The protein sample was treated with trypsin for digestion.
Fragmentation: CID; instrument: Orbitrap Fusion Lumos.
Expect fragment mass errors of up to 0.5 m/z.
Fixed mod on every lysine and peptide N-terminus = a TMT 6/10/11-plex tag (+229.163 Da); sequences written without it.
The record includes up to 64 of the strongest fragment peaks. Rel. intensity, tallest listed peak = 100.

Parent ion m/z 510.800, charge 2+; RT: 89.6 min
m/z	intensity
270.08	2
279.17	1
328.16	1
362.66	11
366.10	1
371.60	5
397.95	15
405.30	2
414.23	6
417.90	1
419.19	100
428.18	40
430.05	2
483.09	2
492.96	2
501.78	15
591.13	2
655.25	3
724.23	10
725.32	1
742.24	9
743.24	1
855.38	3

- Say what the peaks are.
  y3 +SLF	366.10
b4	655.25
b5 +S	742.24
b6 +L	855.38
b5-H2O	724.23
precursor-H2O²⁺	501.78
b5 13C	743.24

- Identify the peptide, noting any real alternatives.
  1. VTPQSLF, 0.99

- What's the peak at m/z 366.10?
  The ion y3 gives the peak at m/z 366.10; it corresponds to the last 3 residues (SLF), charge 1+.

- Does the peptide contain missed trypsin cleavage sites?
  Missed sites: 0.

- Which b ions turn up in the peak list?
  b4, b5 and b6.